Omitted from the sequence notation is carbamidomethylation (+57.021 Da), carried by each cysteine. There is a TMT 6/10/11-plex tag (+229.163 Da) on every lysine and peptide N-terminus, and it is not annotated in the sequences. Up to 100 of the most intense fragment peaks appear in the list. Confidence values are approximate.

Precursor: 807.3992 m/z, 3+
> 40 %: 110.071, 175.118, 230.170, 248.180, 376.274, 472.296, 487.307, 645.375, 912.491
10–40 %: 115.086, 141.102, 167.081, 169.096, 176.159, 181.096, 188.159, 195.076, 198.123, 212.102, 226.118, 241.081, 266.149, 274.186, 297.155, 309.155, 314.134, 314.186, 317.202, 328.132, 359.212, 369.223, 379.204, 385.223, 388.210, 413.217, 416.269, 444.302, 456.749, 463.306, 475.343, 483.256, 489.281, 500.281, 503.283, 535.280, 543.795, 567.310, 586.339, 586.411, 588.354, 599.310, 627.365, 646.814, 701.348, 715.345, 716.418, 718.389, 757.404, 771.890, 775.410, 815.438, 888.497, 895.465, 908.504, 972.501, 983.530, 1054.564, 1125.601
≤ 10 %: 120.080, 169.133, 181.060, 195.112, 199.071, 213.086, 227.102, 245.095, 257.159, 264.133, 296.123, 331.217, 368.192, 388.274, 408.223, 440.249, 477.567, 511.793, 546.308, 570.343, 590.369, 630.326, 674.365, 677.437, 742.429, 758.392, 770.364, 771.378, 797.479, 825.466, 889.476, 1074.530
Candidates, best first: {"SVATGPM[Oxidation]T[Phospho]PQAAAPPAFPEVR": "secure, 99%"}
Mods: oxidation on M7 and phosphorylation on T8 | Precursor error: -2.2 ppm | Bond coverage: 15 of 20 | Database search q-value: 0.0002 | From protein: G protein-regulated inducer of neurite outgrowth 1 (GPRIN1, Q7Z2K8) | Species: Homo sapiens
Identified fragments: y1 (175.118); y2 (274.186); y4 (500.281); y6 (718.389); y7 (815.438); y7(2+) (408.223); y8 (912.491); y8(2+) (456.749); y9 (983.530); y10 (1054.564); y11 (1125.601); b1 (317.202); b2 (416.269); b3 (487.307); b4 (588.354); b5 (645.375); b6 (742.429); y2-NH3 (257.159); y3-H2O (385.223); y4-NH3 (483.256); y5-NH3 (630.326); y8-NH3 (895.465); b4-H2O (570.343); b5-H2O (627.365); b7-CH4SO (825.466); b8-H3PO4 (972.501); a2 (388.274); internal APP (266.149); internal PQA (297.155); internal PQAA (368.192); internal PPAF (413.217); immonium F (120.080); cleaved tag (230.170)

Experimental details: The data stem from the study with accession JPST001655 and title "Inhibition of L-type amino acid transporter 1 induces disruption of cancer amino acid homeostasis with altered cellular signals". The sample was sourced from Homo sapiens. The sample: material: biliary tract cancer cells; strain: KKU-100; time: 30 min; extract: Fe(III)-IMAC phosphopeptide enrichment. Protein digestion was performed with trypsin. Instrument of acquisition: Q Exactive.